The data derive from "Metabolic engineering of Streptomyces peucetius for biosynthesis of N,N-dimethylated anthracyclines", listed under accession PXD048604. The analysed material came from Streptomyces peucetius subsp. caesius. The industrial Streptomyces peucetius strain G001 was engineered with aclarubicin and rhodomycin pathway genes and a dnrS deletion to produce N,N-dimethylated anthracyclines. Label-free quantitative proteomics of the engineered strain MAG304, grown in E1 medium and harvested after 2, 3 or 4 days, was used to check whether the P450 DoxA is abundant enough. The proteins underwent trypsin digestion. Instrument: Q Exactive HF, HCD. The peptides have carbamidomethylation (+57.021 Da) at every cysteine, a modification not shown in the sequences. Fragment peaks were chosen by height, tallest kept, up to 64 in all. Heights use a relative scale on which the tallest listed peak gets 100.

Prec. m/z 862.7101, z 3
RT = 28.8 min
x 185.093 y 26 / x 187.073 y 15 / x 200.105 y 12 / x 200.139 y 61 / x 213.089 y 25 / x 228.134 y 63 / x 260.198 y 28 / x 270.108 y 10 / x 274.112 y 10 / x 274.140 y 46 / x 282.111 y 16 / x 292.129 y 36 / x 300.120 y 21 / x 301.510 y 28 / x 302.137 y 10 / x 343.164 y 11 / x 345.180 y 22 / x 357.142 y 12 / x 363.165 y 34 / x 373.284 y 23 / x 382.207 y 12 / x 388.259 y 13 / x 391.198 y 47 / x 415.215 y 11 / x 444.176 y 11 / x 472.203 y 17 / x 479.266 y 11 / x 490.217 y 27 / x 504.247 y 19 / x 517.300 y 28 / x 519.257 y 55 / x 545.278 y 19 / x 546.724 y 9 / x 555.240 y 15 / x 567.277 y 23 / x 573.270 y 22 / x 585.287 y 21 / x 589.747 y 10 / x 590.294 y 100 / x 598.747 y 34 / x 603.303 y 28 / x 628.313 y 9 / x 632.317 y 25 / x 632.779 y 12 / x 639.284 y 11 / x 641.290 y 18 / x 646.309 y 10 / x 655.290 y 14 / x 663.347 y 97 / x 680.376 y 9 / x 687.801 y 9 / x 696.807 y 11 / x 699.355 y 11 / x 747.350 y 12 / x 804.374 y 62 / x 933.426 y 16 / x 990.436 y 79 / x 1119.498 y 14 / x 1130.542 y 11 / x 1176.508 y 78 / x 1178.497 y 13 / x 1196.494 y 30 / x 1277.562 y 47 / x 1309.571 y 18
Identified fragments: y2 +IK (260.198), y3 +Q (388.259), y4 +E (517.300), y5 +D (632.317), y6 +D (747.350), y7 +G (804.374), y8 +E (933.426), y9 +G (990.436), y10 +E (1119.498), y11 +G (1176.508), y12 +T (1277.562), y12++ (639.284), b2 +SP (185.093), b3 +D (300.120), b4 +G (357.142), b5 +S (444.176), b12 (1196.494), b12++ (598.747), b13 +L (1309.571), b13++ (655.290), b3-H2O (282.111), b12-H2O (1178.497), b12-H2O++ (589.747), b14-H2O++ (696.807), int PDG (270.108), int DNL (343.164)
ID: SPDGSVEHTGDNLTGEGEGDDEQIK
ID confidence: moderate
Could also be: SPDGSVEHTGDNITGEGEGDDEQIK, very weak
I/L variants: identical fragment masses.